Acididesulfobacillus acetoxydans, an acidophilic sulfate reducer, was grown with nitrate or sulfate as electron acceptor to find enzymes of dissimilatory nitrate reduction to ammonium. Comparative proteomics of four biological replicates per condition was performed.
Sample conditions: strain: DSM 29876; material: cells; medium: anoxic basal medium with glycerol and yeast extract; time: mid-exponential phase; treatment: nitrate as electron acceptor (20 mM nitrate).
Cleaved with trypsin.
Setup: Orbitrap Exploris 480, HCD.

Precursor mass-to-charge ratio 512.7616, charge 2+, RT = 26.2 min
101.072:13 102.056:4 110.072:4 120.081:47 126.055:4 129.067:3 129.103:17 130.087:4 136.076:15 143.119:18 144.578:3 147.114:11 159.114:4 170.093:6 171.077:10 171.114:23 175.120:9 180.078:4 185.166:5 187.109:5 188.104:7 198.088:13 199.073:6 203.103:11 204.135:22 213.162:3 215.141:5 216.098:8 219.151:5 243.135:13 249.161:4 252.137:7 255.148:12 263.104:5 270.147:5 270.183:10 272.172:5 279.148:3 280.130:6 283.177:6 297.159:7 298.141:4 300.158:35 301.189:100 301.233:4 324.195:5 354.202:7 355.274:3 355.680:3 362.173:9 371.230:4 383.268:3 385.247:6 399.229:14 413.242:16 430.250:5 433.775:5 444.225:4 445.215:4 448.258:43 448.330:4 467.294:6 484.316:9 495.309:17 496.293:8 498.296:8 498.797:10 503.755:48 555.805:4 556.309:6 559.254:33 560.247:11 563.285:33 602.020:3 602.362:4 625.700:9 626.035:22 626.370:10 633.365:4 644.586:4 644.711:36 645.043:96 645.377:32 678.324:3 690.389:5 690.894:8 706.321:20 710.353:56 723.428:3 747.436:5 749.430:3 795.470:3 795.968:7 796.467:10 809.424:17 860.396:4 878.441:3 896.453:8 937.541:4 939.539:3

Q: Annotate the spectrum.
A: y1 +K at 147.114; y2 +G at 204.135; y3 +P at 301.189; y4 +F at 448.258; y5 +D at 563.285; y6 +F at 710.353; y6²⁺ at 355.680; y7 +V at 809.424; y8 +S at 896.453; b2 +QS at 216.098; y1-H2O at 129.103; y1-NH3 at 130.087; y2-NH3 at 187.109; y3-H2O at 283.177; y4-H2O at 430.250; y8-H2O at 878.441; b2-H2O at 198.088; b2-NH3 at 199.073; b3-H2O at 297.159; b3-NH3 at 298.141; b4-H2O at 444.225; b4-NH3 at 445.215; b5-H2O at 559.254; b6-H2O at 706.321; b8-H2O at 860.396; a1 at 101.072; a2 at 188.104; prec-H2O²⁺ at 503.755; int. FD at 263.104; int. VFD at 362.173; immonium F at 120.081

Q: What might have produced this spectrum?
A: QSVFDFPGK
Confidence: almost certain
Alternative assignments: none found

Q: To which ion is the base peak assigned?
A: At m/z 301.189: y3, corresponding to the last 3 residues (PGK), charge 1+.

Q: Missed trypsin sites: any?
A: No missed cleavages.